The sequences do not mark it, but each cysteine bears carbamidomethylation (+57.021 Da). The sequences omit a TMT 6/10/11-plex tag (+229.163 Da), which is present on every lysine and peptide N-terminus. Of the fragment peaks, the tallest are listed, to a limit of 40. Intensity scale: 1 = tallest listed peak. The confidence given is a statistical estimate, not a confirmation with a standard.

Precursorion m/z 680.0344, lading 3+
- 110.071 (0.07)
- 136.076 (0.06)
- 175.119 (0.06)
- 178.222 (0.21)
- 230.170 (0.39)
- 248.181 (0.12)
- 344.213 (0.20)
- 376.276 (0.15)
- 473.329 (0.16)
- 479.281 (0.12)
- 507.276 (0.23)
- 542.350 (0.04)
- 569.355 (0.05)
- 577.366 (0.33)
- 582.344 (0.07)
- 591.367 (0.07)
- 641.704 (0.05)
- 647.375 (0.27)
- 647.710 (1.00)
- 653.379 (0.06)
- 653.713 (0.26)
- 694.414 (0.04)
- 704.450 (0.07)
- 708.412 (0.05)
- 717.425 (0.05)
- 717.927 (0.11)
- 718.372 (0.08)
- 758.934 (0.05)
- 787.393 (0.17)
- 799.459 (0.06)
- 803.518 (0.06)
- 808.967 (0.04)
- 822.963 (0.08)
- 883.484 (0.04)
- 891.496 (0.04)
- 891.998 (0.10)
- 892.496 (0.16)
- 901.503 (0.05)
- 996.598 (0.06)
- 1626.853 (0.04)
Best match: NYPNS[+79.9663]PPRVLSQK (confidence 99%)
Modifications: phosphorylation on S5; Monoisotopic mass: 2037.0814 Da; Mass error: -0.0 ppm; Matched intensity: 42%; Source protein: N-acetyltransferase ESCO2 (Esco2, Q8CIB9); Precursor neutral mass: 2037.081 Da
Ion assignments: 136.08 -> imm(Y); 230.17 -> tag ion; 344.21 -> b1; 376.28 -> y1; 479.28 -> a2; 507.28 -> b2; 577.37 -> y8^2; 591.37 -> y3; 647.38 -> precursor-H3PO4^3; 704.45 -> y4; 717.43 -> y11-H3PO4^2; 718.37 -> b4; 787.39 -> b5-H3PO4; 803.52 -> y5

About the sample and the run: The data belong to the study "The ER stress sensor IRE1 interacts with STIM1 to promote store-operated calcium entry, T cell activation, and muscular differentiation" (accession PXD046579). Species: Mus musculus. Phosphoproteomic comparison of IRE1 knockout mouse embryonic fibroblasts with knockout cells re-expressing HA-tagged IRE1, grown in 25 mM glucose medium. Biological replicates of both genotypes were TMT-labelled, pooled and analysed in a single multiplexed run after phosphopeptide enrichment. enzyme=trypsin. Which instrument and fragmentation? Orbitrap Fusion Lumos and HCD.